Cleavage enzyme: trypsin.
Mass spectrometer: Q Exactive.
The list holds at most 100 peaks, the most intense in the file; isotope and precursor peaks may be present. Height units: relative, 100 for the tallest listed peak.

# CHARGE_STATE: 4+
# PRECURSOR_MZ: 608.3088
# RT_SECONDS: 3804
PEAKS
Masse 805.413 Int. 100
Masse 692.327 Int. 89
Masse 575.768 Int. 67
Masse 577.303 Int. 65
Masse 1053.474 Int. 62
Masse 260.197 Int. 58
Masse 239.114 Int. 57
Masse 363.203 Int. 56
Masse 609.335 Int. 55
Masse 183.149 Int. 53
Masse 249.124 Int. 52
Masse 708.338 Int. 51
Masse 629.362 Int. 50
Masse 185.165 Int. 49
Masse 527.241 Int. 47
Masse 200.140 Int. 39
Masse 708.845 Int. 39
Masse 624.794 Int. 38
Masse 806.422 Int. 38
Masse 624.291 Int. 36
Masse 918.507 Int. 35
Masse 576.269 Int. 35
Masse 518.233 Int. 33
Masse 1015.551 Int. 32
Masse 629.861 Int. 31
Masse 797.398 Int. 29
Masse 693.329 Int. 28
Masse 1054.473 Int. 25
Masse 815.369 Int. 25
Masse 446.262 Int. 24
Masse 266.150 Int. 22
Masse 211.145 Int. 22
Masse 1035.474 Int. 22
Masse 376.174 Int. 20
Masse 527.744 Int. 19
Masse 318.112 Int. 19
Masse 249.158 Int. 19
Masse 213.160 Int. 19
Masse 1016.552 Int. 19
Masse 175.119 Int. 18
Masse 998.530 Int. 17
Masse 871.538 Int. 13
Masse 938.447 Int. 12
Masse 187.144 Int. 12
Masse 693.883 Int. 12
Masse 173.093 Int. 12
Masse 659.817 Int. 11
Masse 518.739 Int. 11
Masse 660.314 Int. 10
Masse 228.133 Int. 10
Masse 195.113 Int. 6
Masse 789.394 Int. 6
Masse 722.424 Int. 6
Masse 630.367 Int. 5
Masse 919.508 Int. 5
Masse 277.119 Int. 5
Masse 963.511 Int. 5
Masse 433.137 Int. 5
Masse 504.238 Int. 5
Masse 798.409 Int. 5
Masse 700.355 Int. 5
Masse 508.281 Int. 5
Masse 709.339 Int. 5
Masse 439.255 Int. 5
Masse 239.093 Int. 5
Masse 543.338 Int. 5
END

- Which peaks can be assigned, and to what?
  260.197 y2, 446.262 y4, 577.303 y5, 692.327 y6, 805.413 y7, 1015.551 y9, 508.281 y9^2, 239.114 b2, 376.174 b3, 938.447 b8, 1053.474 b9, 527.241 b9^2, 575.768 b10^2, 624.291 b11^2, 708.338 b13^2, 998.530 y9-NH3, 1035.474 b9-H2O, 518.233 b9-H2O^2, 183.149 internal-PL-CO, 195.113 internal-PP, 211.145 internal-PL, 266.150 internal-PPA, 318.112 internal-MGE, 363.203 internal-PPPA, 433.137 internal-DMGE, 439.255 internal-PLLD, 518.739 b9-H2O^2 13C, 527.744 b9^2 13C, 576.269 b10^2 13C, 624.794 b11^2 13C, 693.329 y6 13C, 708.845 b13^2 13C, 806.422 y7 13C, 1016.552 y9 13C, 1054.473 b9 13C

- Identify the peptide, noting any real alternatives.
  #1 THHGKDYVDPPPAPLLDMGELK - 99%

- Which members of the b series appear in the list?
  b2, b3, b8, b9, b10, b11 and b13.